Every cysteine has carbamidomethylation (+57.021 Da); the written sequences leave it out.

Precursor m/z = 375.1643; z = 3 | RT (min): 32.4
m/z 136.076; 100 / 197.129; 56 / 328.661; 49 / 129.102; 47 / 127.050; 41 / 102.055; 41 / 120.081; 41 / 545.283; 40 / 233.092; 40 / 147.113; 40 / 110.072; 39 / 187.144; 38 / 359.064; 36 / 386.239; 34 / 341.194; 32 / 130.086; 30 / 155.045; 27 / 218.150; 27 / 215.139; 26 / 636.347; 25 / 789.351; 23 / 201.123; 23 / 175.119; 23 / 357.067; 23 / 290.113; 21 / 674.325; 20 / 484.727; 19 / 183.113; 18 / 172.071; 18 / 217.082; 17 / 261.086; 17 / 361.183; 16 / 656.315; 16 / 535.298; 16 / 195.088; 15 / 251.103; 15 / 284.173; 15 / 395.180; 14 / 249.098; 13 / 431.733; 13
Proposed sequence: GNYDEGFGHK
Estimated probability: 0.99
Monoisotopic mass: 1122.4730 Da
Precursor mass error: -1.7 ppm
Bond coverage: 7 of 9
What each peak is: E immonium (102.055), H immonium (110.072), F immonium (120.081), y1-H2O (129.102), y1-NH3 (130.086), Y immonium (136.076), y1 (147.113), b2-NH3 (155.045), b2 (172.071), int(GH) (195.088), y2 (284.173), y6-H2O++ (328.661), y3 (341.194), y7++ (395.180), y5 (545.283), y6-H2O (656.315), y6 (674.325), y7 (789.351)

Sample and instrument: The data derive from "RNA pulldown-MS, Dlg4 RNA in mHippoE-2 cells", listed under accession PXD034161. This sample is of Mus musculus origin. The study seeks RNA-binding proteins that prefer m6A-modified RNA, using a biotinylated RNA bait from a known m6A site in the Dlg4 (PSD-95) mRNA 3'-UTR. Lysates of a mouse hippocampal cell line were pulled down with m6A-RNA, unmodified A-RNA or no RNA, and the eluates were compared by proteomics. Conditions of this sample: strain: mHippoE-2; material: hippocampal cell line lysate; extract: RNA pulldown, streptavidin-agarose, biotin elution. The peptides result from digestion with trypsin. Which instrument? Q Exactive HF.